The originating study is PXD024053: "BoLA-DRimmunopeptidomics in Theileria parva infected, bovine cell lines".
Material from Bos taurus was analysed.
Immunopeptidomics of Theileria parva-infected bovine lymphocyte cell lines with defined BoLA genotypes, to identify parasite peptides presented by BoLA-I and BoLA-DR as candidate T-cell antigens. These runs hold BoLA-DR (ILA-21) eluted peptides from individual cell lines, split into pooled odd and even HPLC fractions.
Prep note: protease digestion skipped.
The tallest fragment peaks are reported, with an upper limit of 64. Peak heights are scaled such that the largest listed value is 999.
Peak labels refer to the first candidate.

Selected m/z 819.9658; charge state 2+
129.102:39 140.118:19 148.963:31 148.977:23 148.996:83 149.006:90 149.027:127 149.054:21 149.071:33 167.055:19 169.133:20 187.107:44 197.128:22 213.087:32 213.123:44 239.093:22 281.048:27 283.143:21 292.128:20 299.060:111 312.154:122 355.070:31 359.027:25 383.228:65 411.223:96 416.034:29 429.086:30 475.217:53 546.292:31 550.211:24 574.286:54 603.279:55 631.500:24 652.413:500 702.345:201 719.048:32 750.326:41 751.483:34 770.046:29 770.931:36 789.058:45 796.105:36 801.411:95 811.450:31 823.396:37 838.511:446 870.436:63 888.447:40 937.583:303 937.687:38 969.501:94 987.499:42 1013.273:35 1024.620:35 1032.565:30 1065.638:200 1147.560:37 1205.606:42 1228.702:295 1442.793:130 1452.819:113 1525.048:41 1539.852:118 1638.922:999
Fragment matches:
mz,ion
187.107,y2 +PA
652.413,y6
751.483,y7 +V
838.511,y8 +S
937.583,y9 +V
1065.638,y10 +Q
1228.702,y11 +Y
1442.793,y13 +DV
1539.852,y14 +P
197.128,b2 +VP
312.154,b3 +D
411.223,b4 +V
574.286,b5 +Y
702.345,b6 +Q
801.411,b7 +V
888.447,b8 +S
1452.819,b13
870.436,b8-H2O
969.501,b9-H2O
169.133,a2
383.228,a4
546.292,a5
811.450,p-NH3^2+
1638.922,p
213.087,int. PD
292.128,int. YQ
475.217,int. PDVY
603.279,int. PDVYQ
Peptide candidates:
* VPDVYQVSVPVRLPA	almost certain, 99%
Mods: none | Calculated mass: 1637.9141 Da | Mass error: +1.8 ppm | Bond coverage: 10 of 14 | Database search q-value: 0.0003 | Species: Bos taurus | Order not shown by the fragments: P10-L13, P14-A15